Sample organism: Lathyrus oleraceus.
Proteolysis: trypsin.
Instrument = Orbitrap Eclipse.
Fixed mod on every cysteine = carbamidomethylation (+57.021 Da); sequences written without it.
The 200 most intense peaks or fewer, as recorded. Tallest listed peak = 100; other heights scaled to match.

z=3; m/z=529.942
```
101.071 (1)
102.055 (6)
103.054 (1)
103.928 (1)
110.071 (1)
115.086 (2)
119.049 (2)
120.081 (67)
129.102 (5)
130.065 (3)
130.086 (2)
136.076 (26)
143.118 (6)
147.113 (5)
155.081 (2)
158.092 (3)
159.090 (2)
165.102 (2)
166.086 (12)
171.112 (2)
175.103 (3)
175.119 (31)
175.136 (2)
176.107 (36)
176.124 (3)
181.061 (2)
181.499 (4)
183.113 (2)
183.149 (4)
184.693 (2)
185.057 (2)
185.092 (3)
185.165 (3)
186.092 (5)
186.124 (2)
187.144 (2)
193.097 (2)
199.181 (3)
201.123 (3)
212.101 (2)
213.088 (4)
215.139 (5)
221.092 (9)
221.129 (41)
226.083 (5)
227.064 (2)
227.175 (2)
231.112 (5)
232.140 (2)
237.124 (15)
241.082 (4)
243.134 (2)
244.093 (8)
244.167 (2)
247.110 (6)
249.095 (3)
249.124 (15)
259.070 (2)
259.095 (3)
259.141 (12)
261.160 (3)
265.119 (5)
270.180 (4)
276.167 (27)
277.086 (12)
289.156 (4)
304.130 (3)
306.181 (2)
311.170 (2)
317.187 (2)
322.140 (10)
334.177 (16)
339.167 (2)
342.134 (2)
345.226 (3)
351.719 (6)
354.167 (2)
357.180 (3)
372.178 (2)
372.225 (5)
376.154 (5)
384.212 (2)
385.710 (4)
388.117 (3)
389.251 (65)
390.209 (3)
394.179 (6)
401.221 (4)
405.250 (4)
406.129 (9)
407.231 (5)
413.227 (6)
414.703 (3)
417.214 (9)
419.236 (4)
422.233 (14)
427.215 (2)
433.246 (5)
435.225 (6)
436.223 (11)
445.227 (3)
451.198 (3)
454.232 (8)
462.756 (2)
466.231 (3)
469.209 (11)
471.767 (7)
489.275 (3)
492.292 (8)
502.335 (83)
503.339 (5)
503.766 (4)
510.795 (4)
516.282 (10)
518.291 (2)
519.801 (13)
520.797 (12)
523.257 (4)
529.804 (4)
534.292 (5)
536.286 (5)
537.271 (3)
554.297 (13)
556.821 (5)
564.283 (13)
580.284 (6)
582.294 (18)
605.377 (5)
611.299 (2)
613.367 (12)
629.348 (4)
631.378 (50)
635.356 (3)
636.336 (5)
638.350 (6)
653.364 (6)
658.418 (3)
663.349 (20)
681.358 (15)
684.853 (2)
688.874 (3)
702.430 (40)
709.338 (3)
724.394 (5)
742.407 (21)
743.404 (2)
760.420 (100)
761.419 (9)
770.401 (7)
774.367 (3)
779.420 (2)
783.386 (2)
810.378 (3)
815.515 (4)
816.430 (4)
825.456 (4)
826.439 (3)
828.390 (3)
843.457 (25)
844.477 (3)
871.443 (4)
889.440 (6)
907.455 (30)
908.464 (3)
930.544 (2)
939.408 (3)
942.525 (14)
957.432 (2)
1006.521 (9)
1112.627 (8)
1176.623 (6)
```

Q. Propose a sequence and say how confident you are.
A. FTYGLVM(ox)EEIITR
ID confidence: 99%

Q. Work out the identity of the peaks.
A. 102.06 [immonium E] | 120.08 [immonium F] | 136.08 [immonium Y] | 143.12 [GL-CO internal] | 158.09 [y1-NH3] | 171.11 [GL internal] | 175.12 [y1] | 176.12 [y1 isotope] | 186.12 [y3-H2O++] | 187.14 [IT-CO internal] | 193.10 [YG-CO internal] | 199.18 [II-CO internal] | 215.14 [IT internal] | 221.09 [YG internal] | 221.13 [a2] | 227.18 [II internal] | 231.11 [b2-H2O] | 237.12 [TY-CO internal] | 243.13 [EI internal] | 247.11 [VM(ox) internal] | 249.12 [b2] | 259.14 [y2-NH3] | 265.12 [TY internal] | 270.18 [GLV internal] | 276.17 [y2] | 277.09 [M(ox)E internal] | 304.13 [TYG-H2O internal] | 322.14 [TYG internal] | 334.18 [YGL internal] | 354.17 [EEI-H2O internal] | 372.18 [EEI internal] | 372.23 [y3-NH3] | 376.15 [VM(ox)E internal] | 388.12 [M(ox)EE-H2O internal] | 389.25 [y3] | 394.18 [b3-H2O] | 406.13 [M(ox)EE internal] | 417.21 [GLVM(ox) internal] | 422.23 [y7-CH4SO++] | 433.25 [YGLV internal] | 435.23 [TYGL internal] | 445.23 [y7-H2O++] | 451.20 [b4-H2O] | 454.23 [y7++] | 469.21 [b4] | 471.77 [y8-CH4SO++] | 502.34 [y4] | 503.34 [y4 isotope] | 503.77 [y8++] | 554.30 [a5] | 564.28 [b5-H2O] | 582.29 [b5] | 613.37 [y5-H2O] | 631.38 [y5] | 653.36 [a6] | 663.35 [b6-H2O] | 681.36 [b6] | 742.41 [y6-H2O] | 743.40 [y6-H2O isotope] | 760.42 [y6] | 761.42 [y6 isotope] | 828.39 [b7] | 843.46 [y7-CH4SO] | 889.44 [y7-H2O] | 907.46 [y7] | 908.46 [y7 isotope] | 942.53 [y8-CH4SO] | 957.43 [b8] | 1006.52 [y8] | 1112.63 [y10-CH4SO] | 1176.62 [y10]